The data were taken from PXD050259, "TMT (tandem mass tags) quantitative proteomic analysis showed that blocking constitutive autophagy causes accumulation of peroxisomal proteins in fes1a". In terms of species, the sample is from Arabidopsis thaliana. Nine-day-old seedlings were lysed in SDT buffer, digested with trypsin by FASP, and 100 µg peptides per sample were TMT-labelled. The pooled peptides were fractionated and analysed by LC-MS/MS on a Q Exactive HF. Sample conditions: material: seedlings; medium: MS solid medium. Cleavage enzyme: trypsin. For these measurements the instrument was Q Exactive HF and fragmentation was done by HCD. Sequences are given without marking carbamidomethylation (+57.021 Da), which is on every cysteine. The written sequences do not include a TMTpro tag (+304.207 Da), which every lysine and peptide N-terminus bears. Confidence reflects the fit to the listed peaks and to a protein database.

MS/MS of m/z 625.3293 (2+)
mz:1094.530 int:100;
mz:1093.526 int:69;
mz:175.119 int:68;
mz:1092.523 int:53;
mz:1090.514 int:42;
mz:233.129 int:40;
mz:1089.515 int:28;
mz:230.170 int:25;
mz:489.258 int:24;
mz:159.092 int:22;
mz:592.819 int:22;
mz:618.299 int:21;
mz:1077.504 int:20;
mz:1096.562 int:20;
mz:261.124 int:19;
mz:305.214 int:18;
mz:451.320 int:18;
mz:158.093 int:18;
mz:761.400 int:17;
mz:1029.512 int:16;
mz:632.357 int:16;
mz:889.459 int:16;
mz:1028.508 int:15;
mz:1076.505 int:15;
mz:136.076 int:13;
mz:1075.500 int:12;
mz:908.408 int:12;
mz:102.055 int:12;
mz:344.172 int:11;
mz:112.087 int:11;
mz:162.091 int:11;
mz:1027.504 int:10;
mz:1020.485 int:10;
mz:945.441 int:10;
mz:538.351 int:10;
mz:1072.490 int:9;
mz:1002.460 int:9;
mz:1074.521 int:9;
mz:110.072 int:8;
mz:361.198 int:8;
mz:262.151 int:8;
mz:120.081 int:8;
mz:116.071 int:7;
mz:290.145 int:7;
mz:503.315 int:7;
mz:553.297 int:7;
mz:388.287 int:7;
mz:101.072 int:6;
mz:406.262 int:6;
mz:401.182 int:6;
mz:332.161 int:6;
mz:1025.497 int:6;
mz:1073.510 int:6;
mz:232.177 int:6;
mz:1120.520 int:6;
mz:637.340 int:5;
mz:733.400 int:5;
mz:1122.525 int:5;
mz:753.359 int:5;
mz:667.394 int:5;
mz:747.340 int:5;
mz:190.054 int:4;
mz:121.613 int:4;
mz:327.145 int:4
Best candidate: PTEEQWR [very high, 98%]
PTMs: only the fixed ones; Molecular formula: C49[13C]7H85N13[15N]2O17; Matched intensity: 28%; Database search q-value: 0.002; Order taken from the database: P1-T2
Interpreted peaks:
175.119,y1
361.198,y2
489.258,y3
618.299,y4
747.340,y5
503.315,b2
632.357,b3
761.400,b4
889.459,b5
158.093,y1-NH3
344.172,y2-NH3
733.400,a4
101.072,imm. Q
102.055,imm. E
112.087,imm. R-NH3
159.092,imm. W
305.214,tag ion